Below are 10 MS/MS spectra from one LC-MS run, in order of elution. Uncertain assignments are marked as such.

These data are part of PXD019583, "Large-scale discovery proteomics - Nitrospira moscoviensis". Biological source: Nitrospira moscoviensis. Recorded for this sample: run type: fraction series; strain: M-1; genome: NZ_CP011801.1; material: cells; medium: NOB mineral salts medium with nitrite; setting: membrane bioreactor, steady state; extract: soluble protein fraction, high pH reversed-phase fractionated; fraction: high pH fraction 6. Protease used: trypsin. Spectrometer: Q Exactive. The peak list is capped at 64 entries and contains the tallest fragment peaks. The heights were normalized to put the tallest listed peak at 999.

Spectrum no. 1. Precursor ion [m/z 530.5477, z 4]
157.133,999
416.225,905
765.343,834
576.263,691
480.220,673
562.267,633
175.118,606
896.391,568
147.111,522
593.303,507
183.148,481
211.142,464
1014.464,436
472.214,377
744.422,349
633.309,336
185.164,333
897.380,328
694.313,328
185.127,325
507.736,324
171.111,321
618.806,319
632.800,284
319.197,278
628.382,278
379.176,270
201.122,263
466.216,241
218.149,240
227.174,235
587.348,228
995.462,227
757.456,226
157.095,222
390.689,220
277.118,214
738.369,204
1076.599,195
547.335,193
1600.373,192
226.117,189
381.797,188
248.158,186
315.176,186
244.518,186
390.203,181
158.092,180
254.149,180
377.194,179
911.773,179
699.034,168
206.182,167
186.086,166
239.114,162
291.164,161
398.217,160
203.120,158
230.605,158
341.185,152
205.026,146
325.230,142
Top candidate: VREEEHYAHLPLIIVTAK isolated at M+1
Conf.: probable
Bond coverage: 8 of 17
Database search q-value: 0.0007
Fragment ions: y1+ +K (147.11); y2+ +A (218.15); y3+ +T (319.20); b6++ (390.69); b7++ +Y (472.21); b8+ +A (1014.46); b8++ (507.74); b9++ +H (576.26); b10++ +L (632.80); y2-NH3+ (201.12)

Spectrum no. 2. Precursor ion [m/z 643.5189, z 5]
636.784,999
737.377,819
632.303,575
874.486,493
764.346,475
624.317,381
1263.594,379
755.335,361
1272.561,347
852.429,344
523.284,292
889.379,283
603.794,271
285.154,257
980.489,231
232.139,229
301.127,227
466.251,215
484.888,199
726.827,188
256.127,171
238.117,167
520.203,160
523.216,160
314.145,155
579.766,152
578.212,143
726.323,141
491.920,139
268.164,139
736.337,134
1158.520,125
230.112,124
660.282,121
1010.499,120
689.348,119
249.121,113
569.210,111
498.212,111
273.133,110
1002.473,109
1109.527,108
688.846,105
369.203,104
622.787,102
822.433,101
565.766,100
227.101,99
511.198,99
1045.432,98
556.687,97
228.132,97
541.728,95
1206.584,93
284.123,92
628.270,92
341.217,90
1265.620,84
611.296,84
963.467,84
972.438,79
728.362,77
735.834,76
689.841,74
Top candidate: HYYITHDDINPTGIVPIGPEQDLTGPHGR isolated at M+1
Conf.: secure
Bond coverage: 17 of 28
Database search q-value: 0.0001
Fragment ions: y2+ +GR (232.14); y3+ +H (369.20); y4+ +P (466.25); y6+ +TG (624.32); y8+ +DL (852.43); y9+ +Q (980.49); y10+ +E (1109.53); y11+ +P (1206.58); y11++ (603.79); y12+ +G (1263.59); y12++ (632.30); y13++ +I (688.85); y14++ +P (737.38); y14+++ (491.92); b2+ +HY (301.13); b8+ (1045.43); b8++ (523.22); b9+ +I (1158.52); b9++ (579.77); b10+ +N (1272.56); b10++ (636.78); b12++ +PT (735.83); b13++ +G (764.35); y9-NH3+ (963.47); y14-H2O++ (728.36); b10-NH3++ (628.27); b12-H2O++ (726.83); b13-H2O++ (755.34); a2+ (273.13); int PE (227.10); int IN (228.13); int PTG-H2O (238.12); int PTG (256.13); int PIG (268.16); int GPE (284.12); y13++ iso1 (689.35); b12++ iso1 (736.34)

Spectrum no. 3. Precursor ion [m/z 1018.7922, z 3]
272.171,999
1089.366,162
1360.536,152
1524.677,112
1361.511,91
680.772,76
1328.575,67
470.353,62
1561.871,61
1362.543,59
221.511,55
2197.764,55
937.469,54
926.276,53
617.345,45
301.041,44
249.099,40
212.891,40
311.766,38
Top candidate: LDKQFSAFGVGATGGWAPSGGGPC(cam)GSC(cam)GDPR isolated at M+1
Conf.: uncertain
Fragment ions: y2+ +PR (272.17); y14+ (1360.54); y14++ (680.77); b8+ (937.47)

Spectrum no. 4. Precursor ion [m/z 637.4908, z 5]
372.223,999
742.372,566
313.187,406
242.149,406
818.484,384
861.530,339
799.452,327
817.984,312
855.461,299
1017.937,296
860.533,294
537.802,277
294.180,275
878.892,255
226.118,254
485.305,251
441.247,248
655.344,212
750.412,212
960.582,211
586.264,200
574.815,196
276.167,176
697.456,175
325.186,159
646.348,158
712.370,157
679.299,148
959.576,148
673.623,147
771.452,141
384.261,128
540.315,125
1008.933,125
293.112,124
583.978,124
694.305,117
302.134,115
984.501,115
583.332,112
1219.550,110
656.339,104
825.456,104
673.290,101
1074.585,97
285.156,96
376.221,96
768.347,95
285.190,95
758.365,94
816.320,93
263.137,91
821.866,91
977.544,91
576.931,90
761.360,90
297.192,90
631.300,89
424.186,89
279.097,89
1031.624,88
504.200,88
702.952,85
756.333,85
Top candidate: LDQHTDHC(cam)LVHTGQNYDYELSDVFFK isolated at M+2
Conf.: secure
Bond coverage: 13 of 25
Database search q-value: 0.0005
Fragment ions: y2+ +FK (294.18); y3+ +F (441.25); y4+ +V (540.32); y5+ +D (655.34); y6+ +S (742.37); y7+ +L (855.46); y8+ +E (984.50); b7++ (424.19); b8++ +C(cam) (504.20); b10+ +LV (1219.55); b14++ (821.87); b15++ +N (878.89); b15+++ (586.26); b17++ +YD (1017.94); b17-H2O++ (1008.93); int SDV (302.13)

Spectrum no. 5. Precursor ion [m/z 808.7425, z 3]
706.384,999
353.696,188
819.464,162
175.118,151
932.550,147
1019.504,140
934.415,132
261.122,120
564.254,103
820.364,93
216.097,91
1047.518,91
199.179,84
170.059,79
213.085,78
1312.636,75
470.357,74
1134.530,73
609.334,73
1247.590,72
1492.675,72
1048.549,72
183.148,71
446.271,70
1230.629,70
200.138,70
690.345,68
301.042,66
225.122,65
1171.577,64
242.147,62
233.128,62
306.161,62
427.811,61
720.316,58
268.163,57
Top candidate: FRMEQQNLSQNDLIPYLGTR isolated at M+1
Conf.: secure
Bond coverage: 10 of 19
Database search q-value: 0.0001
Fragment ions: y1+ +R (175.12); y4+ +LGT (446.27); y5+ +Y (609.33); y6+ +P (706.38); y6++ (353.70); y7+ +I (819.46); y8+ +L (932.55); b4+ (564.25); b6+ +QQ (820.36); b7+ +N (934.42); b9+ +LS (1134.53); int SQ (216.10); int PY-CO (233.13); int PY (261.12)

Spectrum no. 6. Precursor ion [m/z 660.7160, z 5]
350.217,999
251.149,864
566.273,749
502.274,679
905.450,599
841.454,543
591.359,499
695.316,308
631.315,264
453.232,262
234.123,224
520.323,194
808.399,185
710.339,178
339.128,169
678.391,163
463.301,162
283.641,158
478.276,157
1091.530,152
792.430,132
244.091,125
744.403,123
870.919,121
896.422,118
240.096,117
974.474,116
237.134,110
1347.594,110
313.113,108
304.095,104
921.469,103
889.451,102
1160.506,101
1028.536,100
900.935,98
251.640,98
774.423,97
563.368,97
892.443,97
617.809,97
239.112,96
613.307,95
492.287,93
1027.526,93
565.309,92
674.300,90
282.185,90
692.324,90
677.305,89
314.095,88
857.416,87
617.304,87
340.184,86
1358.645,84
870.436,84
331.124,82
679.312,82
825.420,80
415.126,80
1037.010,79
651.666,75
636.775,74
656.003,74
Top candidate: IHVIGASNEQN(deam)GMFSVEKHEWPIEPFM(ox)R
Conf.: favoured
Alternative assignments: IHVIGASNEQNGMFSVEKHEWPIEPFM(ox)R isolated at M+1, outside chance
Fragment ions for the leading candidate: y4+ (566.27); y4++ (283.64); y5+ +E (695.32); y6+ +I (808.40); y7+ +P (905.45); y7++ (453.23); y8+ +W (1091.53); y10++ +HE (679.31); y13++ +VEK (857.42); y14++ +S (900.94); y15++ +F (974.47); b2+ +IH (251.15); b3+ +V (350.22); b4+ +I (463.30); b5+ +G (520.32); b6+ +A (591.36); b7+ +S (678.39); b8+ +N (792.43); b9+ +E (921.47); y4-CH4SO+ (502.27); y4-CH4SO++ (251.64); y5-CH4SO+ (631.32); y5-H2O+ (677.31); y6-CH4SO+ (744.40); y7-CH4SO+ (841.45); y8-CH4SO+ (1027.53); y13-CH4SO++ (825.42); b8-H2O+ (774.42); b24-H2O++ (1358.65); a6+ (563.37); int HV (237.13); int NE (244.09); int N(deam)GM (304.10); int SNE-H2O (313.11); int SNE (331.12); int PIE (340.18); y8-CH4SO+ iso1 (1028.54)

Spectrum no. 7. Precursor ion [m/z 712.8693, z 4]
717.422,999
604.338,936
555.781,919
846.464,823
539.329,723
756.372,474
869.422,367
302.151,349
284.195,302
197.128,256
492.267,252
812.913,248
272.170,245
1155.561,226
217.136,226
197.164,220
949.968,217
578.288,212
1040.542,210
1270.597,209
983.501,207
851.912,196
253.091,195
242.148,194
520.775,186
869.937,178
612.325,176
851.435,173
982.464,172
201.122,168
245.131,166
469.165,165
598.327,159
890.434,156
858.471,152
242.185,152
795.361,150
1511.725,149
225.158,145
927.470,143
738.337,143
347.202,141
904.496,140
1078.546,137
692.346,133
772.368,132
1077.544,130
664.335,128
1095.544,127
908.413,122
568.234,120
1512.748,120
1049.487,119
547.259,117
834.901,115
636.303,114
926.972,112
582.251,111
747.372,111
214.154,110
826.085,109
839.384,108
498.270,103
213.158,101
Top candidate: KLMGIVSEHDLLGALDDGHELGTVTAR isolated at M+1
Conf.: secure
Bond coverage: 16 of 26
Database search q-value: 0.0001
Fragment ions: y3+ +TAR (347.20); y6+ +GTV (604.34); y7+ +L (717.42); y8+ +E (846.46); y9++ +H (492.27); y10+ +G (1040.54); y10++ (520.78); y11+ +D (1155.56); y11++ (578.29); y12+ +D (1270.60); y13++ +L (692.35); y15+ +GA (1511.73); y15++ (756.37); y16++ +L (812.91); y18++ +DL (926.97); y25+++ (869.42); b2+ +KL (242.19); b5++ +MGI (272.17); b8+ +VSE (858.47); b9++ +H (498.27); b10++ +D (555.78); b11++ +L (612.33); y15-H2O++ (747.37); b2-NH3+ (225.16); int TV (201.12); int IV (213.16); int LM-CO (217.14); int LGA (242.15); int LM (245.13); int HD (253.09); int LLG (284.20); int LMG (302.15); int SEHD (469.17); y18++ iso1 (927.47)

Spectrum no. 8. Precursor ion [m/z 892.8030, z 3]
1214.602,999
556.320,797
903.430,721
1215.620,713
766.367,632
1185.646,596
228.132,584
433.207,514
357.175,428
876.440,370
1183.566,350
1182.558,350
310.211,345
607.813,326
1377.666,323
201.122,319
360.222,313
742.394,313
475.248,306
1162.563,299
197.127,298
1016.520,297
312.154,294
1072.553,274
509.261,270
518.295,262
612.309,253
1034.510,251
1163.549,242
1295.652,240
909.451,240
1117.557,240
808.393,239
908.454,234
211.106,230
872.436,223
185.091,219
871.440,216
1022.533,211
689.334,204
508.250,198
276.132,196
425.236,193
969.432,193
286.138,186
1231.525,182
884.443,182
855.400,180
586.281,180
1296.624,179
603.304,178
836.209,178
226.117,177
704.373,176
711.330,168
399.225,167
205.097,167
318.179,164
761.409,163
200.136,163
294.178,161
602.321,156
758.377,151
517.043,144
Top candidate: FGIDISKDPVLIYPTLHYQN(deam)GGVK isolated at M+1
Conf.: favoured
Fragment ions: y4+ (360.22); y5+ +N(deam) (475.25); y6+ +Q (603.30); y7+ +Y (766.37); y8+ +H (903.43); y9+ +L (1016.52); y10+ +T (1117.56); y11+ +P (1214.60); y11++ (607.81); y12+ +Y (1377.67); y12++ (689.33); b2+ +FG (205.10); b3+ +I (318.18); b4+ +D (433.21); b7+ +ISK (761.41); b8+ +D (876.44); b10+ +PV (1072.55); b11+ +L (1185.65); b22++ (1215.62); y6-NH3+ (586.28); int PV (197.13); int IS (201.12); int GID (286.14); int PVL (310.21); int DPV (312.15); int GIDI (399.23); int DPVL (425.24); int PTLHY (612.31)

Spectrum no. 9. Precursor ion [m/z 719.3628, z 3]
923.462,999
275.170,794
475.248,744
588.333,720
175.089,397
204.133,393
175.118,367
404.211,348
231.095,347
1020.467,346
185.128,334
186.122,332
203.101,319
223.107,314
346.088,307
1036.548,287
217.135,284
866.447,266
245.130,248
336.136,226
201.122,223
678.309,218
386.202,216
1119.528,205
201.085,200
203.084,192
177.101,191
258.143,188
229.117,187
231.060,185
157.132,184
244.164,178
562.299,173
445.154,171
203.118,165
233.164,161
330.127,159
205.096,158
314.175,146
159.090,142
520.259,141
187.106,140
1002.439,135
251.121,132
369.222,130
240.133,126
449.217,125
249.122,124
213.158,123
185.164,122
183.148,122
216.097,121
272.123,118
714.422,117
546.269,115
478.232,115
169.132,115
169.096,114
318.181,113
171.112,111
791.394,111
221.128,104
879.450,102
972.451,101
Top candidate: GKQTFIDDDVLGFMLAEAGK isolated at M+1
Conf.: secure
Bond coverage: 11 of 19
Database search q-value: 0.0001
Fragment ions: y2+ +GK (204.13); y3+ +A (275.17); y4+ +E (404.21); y5+ +A (475.25); y6+ +L (588.33); y8+ +FM (866.45); y9+ +G (923.46); y10+ +L (1036.55); b2+ +GK (186.12); b5+ +QTF (562.30); b9+ (1020.47); b10+ +V (1119.53); y2-NH3+ (187.11); y3-NH3+ (258.14); y4-H2O+ (386.20); b2-NH3+ (169.10); b9-H2O+ (1002.44); int LA-CO (157.13); int LG (171.11); int GF-CO (177.10); int LA (185.13); int VL-CO (185.16); int AE (201.09); int ID-CO (201.12); int GF (205.10); int VL (213.16); int ML-CO (217.14); int TF-CO (221.13); int ID (229.12); int DD (231.06); int ML (245.13); int TF (249.12); int AEA (272.12); int LGF (318.18); int DDV (330.13); int GFM (336.14); int DDD (346.09); int DDDV (445.15); int LGFM (449.22)

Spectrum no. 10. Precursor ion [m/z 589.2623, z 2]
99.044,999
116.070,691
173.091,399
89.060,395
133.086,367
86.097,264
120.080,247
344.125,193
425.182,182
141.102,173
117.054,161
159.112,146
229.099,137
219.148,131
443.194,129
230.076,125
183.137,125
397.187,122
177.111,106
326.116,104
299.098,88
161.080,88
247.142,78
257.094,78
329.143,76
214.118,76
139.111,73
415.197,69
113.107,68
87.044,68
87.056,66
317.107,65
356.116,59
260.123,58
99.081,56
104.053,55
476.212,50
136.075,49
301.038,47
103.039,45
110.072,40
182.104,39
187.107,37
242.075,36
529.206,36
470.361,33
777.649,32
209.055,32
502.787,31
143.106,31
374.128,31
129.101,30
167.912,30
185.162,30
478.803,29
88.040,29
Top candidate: C(pyrocam)LSVFVNDSGP
Conf.: favoured
Fragment ions: y1+ +P (116.07); y2+ +G (173.09); y3+ +S (260.12); b2+ +C(pyrocam)L (257.09); b3+ +S (344.13); b4+ +V (443.19); b3-H2O+ (326.12); b4-H2O+ (425.18); a2+ (229.10); a4+ (415.20); int NDS-H2O (299.10); int NDS (317.11); int VND (329.14); int NDSG (374.13); int FVND (476.21); imm(L/I) (86.10); imm(N) (87.06); imm(D) (88.04); imm(F) (120.08)